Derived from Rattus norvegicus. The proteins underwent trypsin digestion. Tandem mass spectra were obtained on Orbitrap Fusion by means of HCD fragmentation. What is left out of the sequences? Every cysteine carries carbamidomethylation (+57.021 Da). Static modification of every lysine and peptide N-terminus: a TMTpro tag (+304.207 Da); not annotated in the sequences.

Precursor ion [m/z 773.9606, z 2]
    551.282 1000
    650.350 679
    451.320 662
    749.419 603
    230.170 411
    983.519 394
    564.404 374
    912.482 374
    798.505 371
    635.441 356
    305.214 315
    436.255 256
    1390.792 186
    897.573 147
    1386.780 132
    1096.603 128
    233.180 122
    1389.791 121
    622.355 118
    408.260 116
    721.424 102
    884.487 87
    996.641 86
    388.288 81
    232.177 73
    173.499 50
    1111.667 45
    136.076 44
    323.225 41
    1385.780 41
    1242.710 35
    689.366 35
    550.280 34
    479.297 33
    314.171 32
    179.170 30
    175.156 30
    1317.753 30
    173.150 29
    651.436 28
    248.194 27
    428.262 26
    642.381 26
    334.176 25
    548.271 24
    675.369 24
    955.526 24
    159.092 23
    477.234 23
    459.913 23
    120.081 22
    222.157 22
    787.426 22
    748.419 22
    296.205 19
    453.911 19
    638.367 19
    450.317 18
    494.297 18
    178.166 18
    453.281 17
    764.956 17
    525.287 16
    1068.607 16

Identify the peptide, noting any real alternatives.
MDVVYALK
Certainty: very high

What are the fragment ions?
Imm-Y = 136.076 | whole tag = 305.214 | internal-DVV = 314.171 | internal-VYA = 334.176 | a1 = 408.260 | b1 = 436.255 | y1 = 451.320 | internal-DVVY = 477.234 | b2 = 551.282 | y2 = 564.404 | a3 = 622.355 | y3 = 635.441 | b3 = 650.350 | a4 = 721.424 | b4 = 749.419 | precursor-H2O^2+ = 764.956 | y4 = 798.505 | a5 = 884.487 | y5 = 897.573 | b5 = 912.482 | a6 = 955.526 | b6 = 983.519 | y6 = 996.641 | a7 = 1068.607 | b7 = 1096.603 | y7 = 1111.667